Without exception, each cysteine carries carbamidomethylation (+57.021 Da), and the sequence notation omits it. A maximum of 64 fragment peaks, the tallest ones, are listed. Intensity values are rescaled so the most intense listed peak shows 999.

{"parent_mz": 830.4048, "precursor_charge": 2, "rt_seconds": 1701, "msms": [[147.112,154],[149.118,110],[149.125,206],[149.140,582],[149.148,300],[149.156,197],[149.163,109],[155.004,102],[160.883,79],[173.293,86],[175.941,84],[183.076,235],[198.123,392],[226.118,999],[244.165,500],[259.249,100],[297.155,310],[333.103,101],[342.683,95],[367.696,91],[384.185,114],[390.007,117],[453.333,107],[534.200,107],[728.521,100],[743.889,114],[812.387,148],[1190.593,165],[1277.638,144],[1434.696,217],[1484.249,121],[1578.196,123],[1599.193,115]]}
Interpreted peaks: 147.112 (y1); 244.165 (y2); 1434.696 (y14); 226.118 (b2); 297.155 (b3); 384.185 (b4); 812.387 (b9); 198.123 (a2)
What it could be: {"[Delta:H(2)C(2)]-AQASSGGNINYNNVPK": "40%", "something unlisted": "60%"}
Measured neutral mass: 1658.795 Da

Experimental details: The biological material was derived from Flavobacterium johnsoniae UW101. Cleavage enzyme: trypsin. Spectrometer: Orbitrap Fusion Lumos.